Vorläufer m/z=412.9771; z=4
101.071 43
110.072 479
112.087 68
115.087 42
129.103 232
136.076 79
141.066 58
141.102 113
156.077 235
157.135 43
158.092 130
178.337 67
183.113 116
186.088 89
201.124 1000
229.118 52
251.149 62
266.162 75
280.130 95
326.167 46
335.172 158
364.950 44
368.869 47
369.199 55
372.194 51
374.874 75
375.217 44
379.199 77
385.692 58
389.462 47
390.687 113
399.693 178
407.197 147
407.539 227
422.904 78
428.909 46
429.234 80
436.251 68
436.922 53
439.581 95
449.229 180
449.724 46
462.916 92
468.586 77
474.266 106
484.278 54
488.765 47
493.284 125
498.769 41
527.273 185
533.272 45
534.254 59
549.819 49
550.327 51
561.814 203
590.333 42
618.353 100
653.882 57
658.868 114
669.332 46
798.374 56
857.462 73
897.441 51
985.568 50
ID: DLNALHKTTKSQRH
Conf.: firm
Lower-ranked matches: none
Modified residues: none
Calculated monoisotopic mass: 1647.8805 Da
Explained intensity: 51%
Bonds covered: 8 of 13
Observed mass: 1647.879 Da
Peptide ends: one end was not made by the enzyme
Order not shown by the fragments: D1-L2, T8-K10, S11-R13
Peak annotations:
101.071: immonium Q
110.072: immonium H
112.087: immonium R-NH3
156.077: y1
158.092: int. NA-CO
186.088: int. NA
201.124: a2
229.118: b2
251.149: int. LH
266.162: int. HK
374.874: b10+++
429.234: y7++
436.251: y11+++
474.266: y12+++
484.278: y8-H2O++
488.765: b9-H2O++
493.284: y8++
527.273: b5
561.814: b10++
618.353: y10++
653.882: y11++
857.462: y7
985.568: y8

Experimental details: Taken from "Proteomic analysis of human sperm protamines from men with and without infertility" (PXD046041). The sample was sourced from Homo sapiens. Conditions of this sample: material: sperm; extract: acid-extracted protamines, gel bands of protamine 1 and 2. The enzyme used for digestion was chymotrypsin. Measurements were performed with Orbitrap Fusion Lumos as the instrument.